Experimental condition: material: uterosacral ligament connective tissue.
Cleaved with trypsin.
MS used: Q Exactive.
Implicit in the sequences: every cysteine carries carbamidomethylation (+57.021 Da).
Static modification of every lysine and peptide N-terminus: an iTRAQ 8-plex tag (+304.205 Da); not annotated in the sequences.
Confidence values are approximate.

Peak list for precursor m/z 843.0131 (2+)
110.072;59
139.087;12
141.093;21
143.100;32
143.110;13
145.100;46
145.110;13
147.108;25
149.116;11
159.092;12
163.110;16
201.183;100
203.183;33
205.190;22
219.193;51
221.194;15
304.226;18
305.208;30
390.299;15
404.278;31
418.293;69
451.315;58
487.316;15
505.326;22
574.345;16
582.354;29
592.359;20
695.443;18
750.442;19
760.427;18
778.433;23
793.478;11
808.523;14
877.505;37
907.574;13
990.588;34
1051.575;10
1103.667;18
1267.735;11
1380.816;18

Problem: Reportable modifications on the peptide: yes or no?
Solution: No, none.

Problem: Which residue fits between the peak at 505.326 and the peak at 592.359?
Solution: The step is 87.033; serine (S) has residue mass 87.032 and matches it.

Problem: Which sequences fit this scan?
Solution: LSSWVLLMK [99%]

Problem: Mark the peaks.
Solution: 418.293 b1; 451.315 y1; 877.505 b5; 990.588 b6; 305.208 cleaved tag; 582.354 y2; 778.433 b4; 505.326 b2; 592.359 b3; 750.442 a4; 1103.667 b7; 760.427 b4-H2O; 695.443 y3; 574.345 b3-H2O; 487.316 b2-H2O; 390.299 a1; 808.523 y4; 159.092 immonium W; 1267.735 y8

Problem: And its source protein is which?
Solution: Alpha-1-antitrypsin (SERPINA1, P01009), residues 259 to 267.

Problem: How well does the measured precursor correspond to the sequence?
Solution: The mass error is -5.4 ppm, as the calculated m/z is 843.0176.